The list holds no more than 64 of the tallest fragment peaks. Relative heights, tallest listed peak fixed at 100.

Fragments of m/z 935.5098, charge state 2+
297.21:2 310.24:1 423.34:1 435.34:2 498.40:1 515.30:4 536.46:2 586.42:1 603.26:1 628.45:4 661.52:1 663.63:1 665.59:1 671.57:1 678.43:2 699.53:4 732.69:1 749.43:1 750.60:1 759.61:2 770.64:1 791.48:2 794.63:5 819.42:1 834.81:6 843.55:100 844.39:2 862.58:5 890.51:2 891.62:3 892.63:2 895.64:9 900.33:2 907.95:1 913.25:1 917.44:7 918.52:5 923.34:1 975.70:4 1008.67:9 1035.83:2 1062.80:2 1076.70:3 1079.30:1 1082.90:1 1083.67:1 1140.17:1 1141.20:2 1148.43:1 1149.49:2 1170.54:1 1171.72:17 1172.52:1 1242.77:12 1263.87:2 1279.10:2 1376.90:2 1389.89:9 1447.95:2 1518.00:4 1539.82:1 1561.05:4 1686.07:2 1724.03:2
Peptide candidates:
1) ALPAQFAYITEELLYK: probable
Modified residues: none | Chemical formula: C90H136N18O25 | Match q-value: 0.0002 | From protein: Fructose-1,6-bisphosphatase class 3 (fbp, Q45597) | Protein positions: 135-150 | Species: Bacillus subtilis
Annotated peaks:
536.46  y4
628.45  b6
699.53  b7
759.61  y12^2
794.63  y6
834.81  y14-18^2
843.55  y14^2
862.58  b8
895.64  y7
975.70  b9
1008.67  y8
1076.70  b10
1171.72  y9
1242.77  y10
1389.89  y11
1447.95  b13
1518.00  y12
1561.05  b14
1686.07  y14
1724.03  b15

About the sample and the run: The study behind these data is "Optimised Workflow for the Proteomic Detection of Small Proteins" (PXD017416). Species: Bacillus subtilis subsp. subtilis str. 168. Conditions of this sample: strain: 168 trp+; material: cells; extract: trypsin digest; method: LTQ Orbitrap Elite, CID. Cleavage enzyme: trypsin. Fragmentation method: CID. Fragment tolerance: 0.5 m/z.